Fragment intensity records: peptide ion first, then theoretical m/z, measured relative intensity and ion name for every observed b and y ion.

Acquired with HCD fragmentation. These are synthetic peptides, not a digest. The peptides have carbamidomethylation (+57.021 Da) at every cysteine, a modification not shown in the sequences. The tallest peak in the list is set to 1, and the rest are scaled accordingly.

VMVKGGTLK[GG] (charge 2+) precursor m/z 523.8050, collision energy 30
231.116: 0.590 b2 | 261.156: 1.000 y1 | 330.185: 0.120 b3
374.240: 0.160 y2 | 408.751: 0.050 y7 2+ | 474.271: 0.130 y8 2+
475.287: 0.110 y3 | 572.323: 0.070 b6 | 589.330: 0.150 y5
717.425: 0.330 y6 | 786.454: 0.390 b8 | 816.494: 0.850 y7
947.534: 0.280 y8

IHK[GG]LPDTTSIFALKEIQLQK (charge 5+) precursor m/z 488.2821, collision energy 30
147.113: 0.180 y1 | 251.150: 0.220 b2 | 275.171: 0.110 y2
303.690: 0.030 b4 2+ | 388.255: 0.170 y3 | 406.580: 0.080 y10 3+
409.730: 0.020 b6 2+ | 443.771: 0.280 y7 2+ | 444.275: 0.120 y11 3+
460.253: 0.060 b7 2+ | 493.288: 0.110 b3 | 500.314: 0.380 y8 2+
510.777: 0.080 b8 2+ | 516.314: 0.100 y4 | 535.832: 0.760 y9 2+
554.293: 0.260 b9 2+ | 606.372: 0.150 b4 | 609.366: 1.000 y10 2+
611.344: 0.060 y16 3+ | 629.398: 0.150 y5 | 665.908: 0.070 y11 2+
703.425: 0.030 b5 | 758.441: 0.340 y6 | 764.430: 0.050 b19 3+
776.430: 0.020 b13 2+ | 818.452: 0.040 b6 | 886.536: 0.210 y7
919.500: 0.030 b7 | 999.620: 0.060 y8 | 1107.579: 0.030 b9

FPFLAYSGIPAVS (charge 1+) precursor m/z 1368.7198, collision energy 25
245.128: 0.080 b2 | 373.208: 0.220 y4 | 392.197: 0.040 b3
486.292: 0.030 y5 | 505.281: 0.110 b4 | 576.318: 0.190 b5
739.381: 0.220 b6 | 793.409: 0.030 y8 | 826.413: 0.070 b7
883.435: 0.400 b8 | 996.519: 1.000 b9 | 1093.572: 0.040 b10
1164.609: 0.060 b11 | 1263.677: 0.160 b12

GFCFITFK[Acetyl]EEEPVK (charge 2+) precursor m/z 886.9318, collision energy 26
147.113: 0.050 y1 | 205.097: 0.040 b2 | 246.181: 0.010 y2
343.234: 0.220 y3 | 365.128: 0.360 b3 | 472.277: 0.080 y4
512.196: 0.150 b4 | 601.319: 0.080 y5 | 625.280: 0.090 b5
651.297: 0.020 b10 2+ | 726.328: 0.050 b6 | 730.362: 0.170 y6
784.887: 0.060 y12 2+ | 873.396: 0.010 b7 | 900.467: 0.280 y7
1043.502: 0.030 b8 | 1047.536: 0.350 y8 | 1148.583: 1.000 y9
1172.544: 0.010 b9 | 1261.667: 0.380 y10 | 1301.587: 0.010 b10
1408.736: 0.270 y11 | 1430.630: 0.020 b11 | 1568.766: 0.040 y12

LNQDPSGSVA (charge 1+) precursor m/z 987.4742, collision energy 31
189.123: 0.020 y2 | 228.134: 0.120 b2 | 276.155: 0.010 y3
333.177: 0.030 y4 | 356.193: 0.050 b3 | 420.209: 0.030 y5
471.220: 0.190 b4 | 517.262: 1.000 y6 | 568.273: 0.020 b5
632.289: 0.100 y7 | 655.305: 0.060 b6 | 712.326: 0.060 b7
760.347: 0.050 y8 | 799.358: 0.130 b8 | 898.427: 0.090 b9

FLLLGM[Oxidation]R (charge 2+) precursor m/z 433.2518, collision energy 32
175.119: 0.118 y1 | 261.160: 0.804 b2 | 322.154: 0.020 y2
374.244: 0.078 b3 | 379.176: 0.471 y3 | 492.260: 0.667 y4
605.344: 1.000 y5 | 718.428: 0.137 y6

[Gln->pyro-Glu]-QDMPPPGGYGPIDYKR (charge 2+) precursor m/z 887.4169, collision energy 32
175.119: 0.170 y1 | 303.214: 0.040 y2 | 358.107: 0.090 b3
455.159: 0.260 b4 | 466.277: 0.350 y3 | 534.777: 0.010 y9 2+
552.212: 0.020 b5 | 563.288: 0.020 y10 2+ | 581.304: 0.070 y4
611.814: 0.310 y11 2+ | 660.341: 1.000 y12 2+ | 708.867: 0.650 y13 2+
763.308: 0.020 b8 | 774.387: 0.040 y14 2+ | 791.441: 0.100 y6
848.462: 0.220 y7 | 1011.526: 0.090 y8 | 1068.547: 0.110 y9
1125.569: 0.180 y10 | 1222.621: 0.710 y11 | 1319.674: 0.570 y12
1416.727: 0.040 y13

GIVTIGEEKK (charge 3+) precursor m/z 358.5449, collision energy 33
147.113: 0.250 y1 | 171.113: 0.280 b2 | 270.181: 0.030 b3
275.208: 0.360 y2 | 295.661: 0.020 y5 2+ | 352.203: 0.060 y6 2+
402.727: 0.040 y7 2+ | 404.250: 0.170 y3 | 533.293: 0.060 y4
590.314: 1.000 y5 | 703.398: 0.430 y6 | 804.446: 0.310 y7

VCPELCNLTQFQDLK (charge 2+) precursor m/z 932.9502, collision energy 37
147.113: 0.390 y1 | 260.106: 0.940 b2 | 260.197: 0.630 y2
375.224: 0.450 y3 | 486.202: 0.060 b4 | 503.282: 0.420 y4
650.351: 0.850 y5 | 759.316: 0.020 b6 | 778.409: 0.370 y6
803.401: 0.070 y13 2+ | 879.457: 1.000 y7 | 992.541: 0.360 y8
1106.584: 0.400 y9 | 1266.615: 0.470 y10 | 1379.699: 0.240 y11
1508.741: 0.040 y12 | 1605.794: 0.160 y13